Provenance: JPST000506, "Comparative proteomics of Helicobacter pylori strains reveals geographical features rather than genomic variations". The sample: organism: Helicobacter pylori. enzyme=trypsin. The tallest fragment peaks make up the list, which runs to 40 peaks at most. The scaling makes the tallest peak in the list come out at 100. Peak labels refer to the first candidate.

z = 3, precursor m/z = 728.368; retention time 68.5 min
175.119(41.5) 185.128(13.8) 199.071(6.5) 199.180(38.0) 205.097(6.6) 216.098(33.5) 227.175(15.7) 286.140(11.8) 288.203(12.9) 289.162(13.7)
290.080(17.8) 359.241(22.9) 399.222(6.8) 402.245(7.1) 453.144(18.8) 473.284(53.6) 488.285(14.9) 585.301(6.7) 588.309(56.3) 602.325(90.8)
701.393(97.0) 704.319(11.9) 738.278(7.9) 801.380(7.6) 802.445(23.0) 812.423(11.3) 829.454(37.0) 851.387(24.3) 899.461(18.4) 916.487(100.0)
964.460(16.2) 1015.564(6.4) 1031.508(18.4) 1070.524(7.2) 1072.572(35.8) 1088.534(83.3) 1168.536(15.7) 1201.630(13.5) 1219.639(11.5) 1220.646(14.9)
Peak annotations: 175.12 = y1, 289.16 = y2, 402.25 = y3, 473.28 = y4, 588.31 = y5, 701.39 = y6, 802.45 = y7, 1031.51 = y10, 1088.53 = y11, 1201.63 = y12, 185.13 = b2, 899.46 = y8-H2O, 1070.52 = y11-H2O, 851.39 = b8-H2O, 199.18 = internal-LI-CO, 227.18 = internal-LI
Possible peptides:
- IADTYAFSLIGGGDTIDAINR (very strong)
Mods: none; Calculated mass: 2182.0906 Da; Explained intensity: 50%; Bonds covered: 11 of 20; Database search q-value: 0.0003; Protein: Phosphoglycerate kinase (pgk, P56154); Location: 346-366; Order not shown by the fragments: I1-A2, D3-L9, G12-D14